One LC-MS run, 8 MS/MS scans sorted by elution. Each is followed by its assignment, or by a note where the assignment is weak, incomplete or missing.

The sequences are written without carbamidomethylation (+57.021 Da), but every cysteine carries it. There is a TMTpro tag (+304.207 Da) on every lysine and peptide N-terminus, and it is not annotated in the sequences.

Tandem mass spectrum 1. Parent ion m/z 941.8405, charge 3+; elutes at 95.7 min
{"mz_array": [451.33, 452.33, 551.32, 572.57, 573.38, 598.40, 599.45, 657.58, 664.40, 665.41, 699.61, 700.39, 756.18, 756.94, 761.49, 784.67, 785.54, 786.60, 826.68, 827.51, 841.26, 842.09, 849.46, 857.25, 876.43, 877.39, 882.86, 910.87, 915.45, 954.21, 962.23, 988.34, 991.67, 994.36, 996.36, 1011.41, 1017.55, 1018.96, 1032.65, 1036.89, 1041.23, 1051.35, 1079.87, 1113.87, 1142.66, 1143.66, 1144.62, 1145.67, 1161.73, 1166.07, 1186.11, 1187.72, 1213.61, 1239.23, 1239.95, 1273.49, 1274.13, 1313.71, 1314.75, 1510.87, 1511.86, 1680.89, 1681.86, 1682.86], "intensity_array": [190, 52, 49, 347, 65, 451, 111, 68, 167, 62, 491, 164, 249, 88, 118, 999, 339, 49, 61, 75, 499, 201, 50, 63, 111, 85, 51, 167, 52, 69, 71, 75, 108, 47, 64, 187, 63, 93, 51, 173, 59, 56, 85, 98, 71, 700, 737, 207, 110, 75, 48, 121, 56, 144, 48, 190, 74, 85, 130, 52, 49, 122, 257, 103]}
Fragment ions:
  451.33 y1
  452.33 y1 13C
  551.32 b2
  572.57 y7^2
  598.40 y2
  599.45 y2 13C
  657.58 y9^2
  664.40 b3
  665.41 b3 13C
  699.61 b9^2
  756.18 b10^2
  761.49 y3 or b4
  784.67 b11^2
  841.26 b12^2
  876.43 y4
  1113.87 b17^2
  1143.66 y7
  1313.71 y9
  1510.87 b10
  1511.86 b10 13C
  1680.89 b12
Possible identities:
1. VM(ox)LPGQCQYLGLPVADYFK (prob. 90%)
Precursor error: +0.0 ppm
Protein: ERI1 exoribonuclease 3 (ERI3, O43414)
Position in protein: 252-270
Observed mass: 2822.500 Da

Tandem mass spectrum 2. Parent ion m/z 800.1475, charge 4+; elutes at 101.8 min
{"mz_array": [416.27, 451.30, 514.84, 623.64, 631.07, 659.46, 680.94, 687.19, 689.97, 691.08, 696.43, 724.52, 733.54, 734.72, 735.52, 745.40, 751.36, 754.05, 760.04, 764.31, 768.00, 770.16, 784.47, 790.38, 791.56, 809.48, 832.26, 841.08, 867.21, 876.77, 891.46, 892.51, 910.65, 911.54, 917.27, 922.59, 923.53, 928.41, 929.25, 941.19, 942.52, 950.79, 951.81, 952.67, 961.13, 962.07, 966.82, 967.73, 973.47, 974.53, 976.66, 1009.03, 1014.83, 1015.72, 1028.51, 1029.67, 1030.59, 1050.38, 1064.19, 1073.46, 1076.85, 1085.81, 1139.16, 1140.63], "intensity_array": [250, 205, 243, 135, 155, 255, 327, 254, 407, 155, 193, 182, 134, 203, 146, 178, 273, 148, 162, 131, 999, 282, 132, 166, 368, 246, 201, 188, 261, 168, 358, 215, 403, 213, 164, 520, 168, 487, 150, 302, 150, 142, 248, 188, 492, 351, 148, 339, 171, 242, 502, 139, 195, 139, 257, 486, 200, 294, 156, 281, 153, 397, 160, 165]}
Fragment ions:
  416.27 y3
  514.84 y8^2
  659.46 y5 or y11^2
  689.97 b9^2
  696.43 b3
  733.54 b10^2
  790.38 y6
  809.48 b4
  841.08 b13^2
  867.21 y16^2
  876.77 b14^2
  891.46 y7
  892.51 y7 13C
  910.65 y17^2
  922.59 b5
  923.53 b5 13C
  928.41 b23^3
  941.19 b15^2
  961.13 y18^2
  967.73 b16-H2O^2
  976.66 b16^2
  1028.51 y8
  1029.67 y19^2
  1085.81 b18^2
  1140.63 b7
Possible identities:
1. DLYILMSHTSGSAAEAFAHTMQDLQR (prob. 99%)
Precursor error: +0.1 ppm
Protein: Retinol-binding protein 3 (RBP3, P10745)
Position in protein: 839-864
Observed mass: 3196.561 Da

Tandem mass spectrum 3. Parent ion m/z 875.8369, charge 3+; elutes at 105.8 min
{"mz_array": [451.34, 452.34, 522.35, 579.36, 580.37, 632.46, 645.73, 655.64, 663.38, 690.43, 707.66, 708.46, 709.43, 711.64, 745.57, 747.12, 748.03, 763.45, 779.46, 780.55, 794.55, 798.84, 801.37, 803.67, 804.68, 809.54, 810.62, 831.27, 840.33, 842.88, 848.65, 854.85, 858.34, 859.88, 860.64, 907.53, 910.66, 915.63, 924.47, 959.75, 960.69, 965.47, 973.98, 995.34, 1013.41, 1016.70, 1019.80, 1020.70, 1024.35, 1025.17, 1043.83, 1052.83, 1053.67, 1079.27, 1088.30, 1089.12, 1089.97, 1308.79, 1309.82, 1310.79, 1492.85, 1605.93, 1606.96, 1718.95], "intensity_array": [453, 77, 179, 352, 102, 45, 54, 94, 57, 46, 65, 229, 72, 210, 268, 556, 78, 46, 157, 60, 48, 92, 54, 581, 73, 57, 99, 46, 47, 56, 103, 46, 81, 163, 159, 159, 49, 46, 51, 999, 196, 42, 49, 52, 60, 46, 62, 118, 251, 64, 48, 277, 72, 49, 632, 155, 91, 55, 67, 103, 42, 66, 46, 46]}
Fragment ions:
  451.34 y1
  452.34 y1 13C
  522.35 y2
  579.36 y3
  580.37 y3 13C
  690.43 y4-H2O
  708.46 y4
  709.43 y4 13C
  711.64 b11^2
  747.12 b12^2
  779.46 y5
  780.55 y5 13C
  794.55 b13-H2O^2
  803.67 b13^2
  831.27 y13^2
  859.88 b14^2
  907.53 y6
  959.75 b16^2
  965.47 b7
  1020.70 y7
  1024.35 b17^2
  1052.83 b18^2
  1079.27 b19-H2O^2
  1088.30 b19^2
  1308.79 b10
  1492.85 b12
  1605.93 b13
  1606.96 b13 13C
  1718.95 b14
Possible identities:
1. QSSSASLETLLALLQAEGAK (prob. 99%)
Precursor error: +0.3 ppm
Protein: Vacuolar protein sorting-associated protein 37B (VPS37B, Q9H9H4)
Position in protein: 97-116
Observed mass: 2624.489 Da

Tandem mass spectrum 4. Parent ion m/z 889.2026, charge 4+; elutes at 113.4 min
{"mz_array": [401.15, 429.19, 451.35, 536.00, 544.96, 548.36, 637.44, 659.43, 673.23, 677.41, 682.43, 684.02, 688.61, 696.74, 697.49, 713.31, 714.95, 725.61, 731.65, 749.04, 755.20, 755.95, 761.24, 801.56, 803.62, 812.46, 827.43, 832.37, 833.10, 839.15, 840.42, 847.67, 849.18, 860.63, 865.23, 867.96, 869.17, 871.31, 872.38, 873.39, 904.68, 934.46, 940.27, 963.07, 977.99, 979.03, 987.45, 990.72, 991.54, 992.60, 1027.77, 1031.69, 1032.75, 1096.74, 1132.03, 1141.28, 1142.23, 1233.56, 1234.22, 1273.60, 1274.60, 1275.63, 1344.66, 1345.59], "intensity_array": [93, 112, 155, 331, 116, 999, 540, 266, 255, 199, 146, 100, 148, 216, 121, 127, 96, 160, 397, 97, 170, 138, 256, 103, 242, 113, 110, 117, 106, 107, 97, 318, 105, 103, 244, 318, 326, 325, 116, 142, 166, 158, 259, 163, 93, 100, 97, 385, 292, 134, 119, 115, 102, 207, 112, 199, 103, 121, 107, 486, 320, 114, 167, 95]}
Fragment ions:
  429.19 y4-NH3
  637.44 y11^2
  801.56 b6
  827.43 y7
  869.17 b15^2
  904.68 b16^2
  940.27 b17^2
  990.72 b18^2 or y8
  1096.74 b20-H2O^2
  1141.28 b21^2
  1233.56 y23^2
  1273.60 y11
  1274.60 y11 13C
  1344.66 y12
  1345.59 y12 13C
Possible identities:
1. ALALGASTVM(ox)MGSLLAATTEAPGEYFFSDGVR (prob. 30%)
2. ALALGASTVMM(ox)GSLLAATTEAPGEYFFSDGVR (prob. 30%)
Observed mass: 3552.781 Da

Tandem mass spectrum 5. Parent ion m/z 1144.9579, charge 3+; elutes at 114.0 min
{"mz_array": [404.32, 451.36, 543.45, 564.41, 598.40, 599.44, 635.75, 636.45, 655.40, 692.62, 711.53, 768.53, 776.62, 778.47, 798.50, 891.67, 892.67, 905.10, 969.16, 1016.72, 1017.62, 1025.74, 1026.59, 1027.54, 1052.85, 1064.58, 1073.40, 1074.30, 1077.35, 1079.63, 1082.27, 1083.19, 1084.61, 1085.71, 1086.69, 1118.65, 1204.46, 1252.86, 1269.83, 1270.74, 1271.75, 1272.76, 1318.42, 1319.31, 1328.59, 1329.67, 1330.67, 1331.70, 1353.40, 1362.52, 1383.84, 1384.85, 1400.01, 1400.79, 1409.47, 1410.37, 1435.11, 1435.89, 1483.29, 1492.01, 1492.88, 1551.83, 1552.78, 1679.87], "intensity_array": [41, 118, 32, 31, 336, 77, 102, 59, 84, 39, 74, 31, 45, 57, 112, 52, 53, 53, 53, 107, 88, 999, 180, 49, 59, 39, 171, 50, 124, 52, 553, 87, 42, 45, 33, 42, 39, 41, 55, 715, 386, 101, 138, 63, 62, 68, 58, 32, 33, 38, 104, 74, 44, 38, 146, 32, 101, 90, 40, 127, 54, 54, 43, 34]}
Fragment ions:
  404.32 b1
  451.36 y1
  598.40 y2
  599.44 y2 13C
  635.75 y8^2
  692.62 y9^2
  711.53 y3
  776.62 b13^2
  778.47 b5
  798.50 y4
  905.10 b15^2
  969.16 b16^2
  1016.72 b17-H2O^2
  1025.74 b17^2
  1026.59 y6
  1027.54 y6 13C
  1079.63 b8
  1082.27 b18^2
  1118.65 b9-H2O
  1270.74 y8
  1271.75 y8 13C
  1318.42 b22^2
  1383.84 y9
  1384.85 y9 13C
  1409.47 b24-H2O^2
  1492.01 b25^2
  1551.83 b13
  1552.78 b13 13C
  1679.87 b14
Possible identities:
1. VSGTEGPFGTSNIQEQLLPFDLSIFK (prob. 90%)
Precursor error: +1.3 ppm
Protein: Nischarin (NISCH, Q9Y2I1)
Position in protein: 192-217
Observed mass: 3431.852 Da

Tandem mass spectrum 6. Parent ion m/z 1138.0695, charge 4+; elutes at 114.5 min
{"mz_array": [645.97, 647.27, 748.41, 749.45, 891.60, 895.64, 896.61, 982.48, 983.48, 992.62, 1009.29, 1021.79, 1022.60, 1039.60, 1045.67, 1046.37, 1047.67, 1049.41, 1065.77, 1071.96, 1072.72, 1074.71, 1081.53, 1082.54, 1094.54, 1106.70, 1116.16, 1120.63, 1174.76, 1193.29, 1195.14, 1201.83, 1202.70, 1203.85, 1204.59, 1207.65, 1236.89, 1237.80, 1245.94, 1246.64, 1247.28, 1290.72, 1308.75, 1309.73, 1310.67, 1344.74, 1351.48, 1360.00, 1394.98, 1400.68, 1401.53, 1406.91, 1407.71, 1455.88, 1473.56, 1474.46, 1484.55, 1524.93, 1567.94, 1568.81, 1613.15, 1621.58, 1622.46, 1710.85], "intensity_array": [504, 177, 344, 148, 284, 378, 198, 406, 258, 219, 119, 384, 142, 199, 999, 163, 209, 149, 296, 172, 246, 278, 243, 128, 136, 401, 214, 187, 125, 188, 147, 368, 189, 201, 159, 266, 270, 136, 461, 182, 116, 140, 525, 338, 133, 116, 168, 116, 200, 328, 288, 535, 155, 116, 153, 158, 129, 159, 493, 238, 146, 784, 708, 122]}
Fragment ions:
  647.27 y6
  748.41 y7
  749.45 y7 13C
  891.60 b5
  895.64 y8
  896.61 y8 13C
  982.48 y9
  983.48 y9 13C
  992.62 b6
  1021.79 y18^2
  1071.96 y19^2
  1081.53 y10
  1082.54 y10 13C
  1106.70 b8
  1195.14 b20-H2O^2
  1201.83 y22^2
  1204.59 b20^2
  1207.65 b9
  1245.94 b21-H2O^2
  1290.72 b10-H2O
  1308.75 b10
  1309.73 b10 13C
  1360.00 b23^2
  1473.56 y26^2
  1484.55 y13
  1621.58 y29^2
Possible identities:
1. LLCSITGGTTPAQWEDITGTTPLTFVNECVSFTTNVSAR (prob. 90%)
Precursor error: +0.3 ppm
Protein: Ankyrin-2 (ANK2, Q01484)
Position in protein: 1260-1298
Observed mass: 4548.249 Da

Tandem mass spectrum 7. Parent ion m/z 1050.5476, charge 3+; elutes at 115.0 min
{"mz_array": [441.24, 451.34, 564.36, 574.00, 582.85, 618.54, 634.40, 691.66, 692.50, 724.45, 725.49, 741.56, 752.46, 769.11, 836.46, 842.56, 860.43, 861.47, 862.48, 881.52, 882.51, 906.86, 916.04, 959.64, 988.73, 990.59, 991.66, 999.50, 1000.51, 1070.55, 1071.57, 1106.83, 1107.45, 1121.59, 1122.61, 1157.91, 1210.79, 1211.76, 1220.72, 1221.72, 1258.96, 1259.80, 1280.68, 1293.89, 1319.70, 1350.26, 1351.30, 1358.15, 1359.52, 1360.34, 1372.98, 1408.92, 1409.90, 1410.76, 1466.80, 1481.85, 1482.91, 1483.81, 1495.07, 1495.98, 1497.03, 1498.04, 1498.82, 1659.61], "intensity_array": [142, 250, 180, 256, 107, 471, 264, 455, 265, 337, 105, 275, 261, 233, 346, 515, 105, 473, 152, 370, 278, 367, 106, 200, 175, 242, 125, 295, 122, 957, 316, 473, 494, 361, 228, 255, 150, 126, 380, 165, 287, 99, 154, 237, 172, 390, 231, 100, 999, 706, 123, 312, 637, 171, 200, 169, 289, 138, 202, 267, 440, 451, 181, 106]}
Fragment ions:
  451.34 y1
  564.36 y2
  634.40 b3
  724.45 y3
  725.49 y3 13C
  769.11 b11^2
  836.46 b5
  842.56 b12^2
  861.47 y4
  862.48 y4 13C
  916.04 b13^2
  990.59 y5
  991.66 y5 13C
  999.50 b6
  1000.51 b6 13C
  1070.55 b7
  1071.57 b7 13C
  1121.59 y6
  1122.61 y6 13C
  1157.91 y16^2
  1220.72 y7
  1221.72 y7 13C
  1258.96 y18^2
  1280.68 b9
  1293.89 b19^2
  1319.70 y8
  1350.26 b20^2
  1372.98 y20^2
  1466.80 y9
Possible identities:
1. TLDSDYAPLQQFFVVMEHCLK (prob. 99%)
Precursor error: -0.4 ppm
Protein: Protein RUFY3 (RUFY3, Q7L099)
Position in protein: 93-113
Observed mass: 3148.621 Da

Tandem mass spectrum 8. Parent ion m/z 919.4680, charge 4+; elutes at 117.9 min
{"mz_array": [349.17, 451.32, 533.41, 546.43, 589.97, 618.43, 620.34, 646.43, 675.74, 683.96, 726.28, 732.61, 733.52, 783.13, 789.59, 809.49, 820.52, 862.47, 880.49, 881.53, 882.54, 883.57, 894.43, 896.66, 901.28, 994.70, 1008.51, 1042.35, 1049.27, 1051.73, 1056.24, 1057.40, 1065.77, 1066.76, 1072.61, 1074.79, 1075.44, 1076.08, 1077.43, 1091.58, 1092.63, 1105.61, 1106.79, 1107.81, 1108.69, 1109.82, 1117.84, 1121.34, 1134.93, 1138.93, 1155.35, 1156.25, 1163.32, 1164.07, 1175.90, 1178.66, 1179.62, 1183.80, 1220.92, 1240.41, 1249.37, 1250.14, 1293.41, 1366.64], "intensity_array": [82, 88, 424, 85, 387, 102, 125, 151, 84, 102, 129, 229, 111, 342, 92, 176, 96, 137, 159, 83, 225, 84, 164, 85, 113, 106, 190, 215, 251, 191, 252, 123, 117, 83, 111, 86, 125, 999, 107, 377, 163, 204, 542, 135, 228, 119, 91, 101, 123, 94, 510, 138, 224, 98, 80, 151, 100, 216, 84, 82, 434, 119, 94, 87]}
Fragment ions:
  349.17 y3
  533.41 y5 or b2
  546.43 y11^2
  589.97 y12^2 or b8^2
  618.43 a3
  620.34 y6
  646.43 b3
  683.96 y14^2
  783.13 b12^2
  809.49 b4
  820.52 y8
  862.47 b5-H2O
  880.49 b5
  881.53 b5 13C
  882.54 y18^2
  1008.51 b6
  1049.27 b17^2
  1056.24 y21^2
  1091.58 y11
  1092.63 y11 13C
  1105.61 b18^2
  1106.79 y22^2
  1155.35 b19^2
  1163.32 y23^2
  1178.66 y12 or b8
  1183.80 b20^2
  1220.92 y24^2
  1249.37 b21^2 or y25^2
  1366.64 y14
Possible identities:
1. DLLYAQGLGDITDMTNALVGMSPSSSLSALSSR (prob. 99%)
Precursor error: -2.0 ppm
Protein: Kinesin-like protein KIF1A (KIF1A, Q12756)
Position in protein: 381-413
Observed mass: 3673.843 Da

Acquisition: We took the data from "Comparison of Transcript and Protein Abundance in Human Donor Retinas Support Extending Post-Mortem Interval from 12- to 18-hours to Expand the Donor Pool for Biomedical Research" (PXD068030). Material from Homo sapiens was analysed. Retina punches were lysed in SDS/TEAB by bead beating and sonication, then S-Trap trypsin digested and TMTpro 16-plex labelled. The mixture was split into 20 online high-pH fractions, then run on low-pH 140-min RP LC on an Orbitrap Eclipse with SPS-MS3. Sample details: material: retina (macular punch inferior to fovea); mixed in multiplex: post-mortem interval 12 h and 18 h, 7 donors; fraction: high pH fraction 33% acetonitrile. The sample was digested using trypsin. Mass spectrometer Orbitrap Eclipse, fragmentation CID. Fragment tolerance: 0.5 m/z.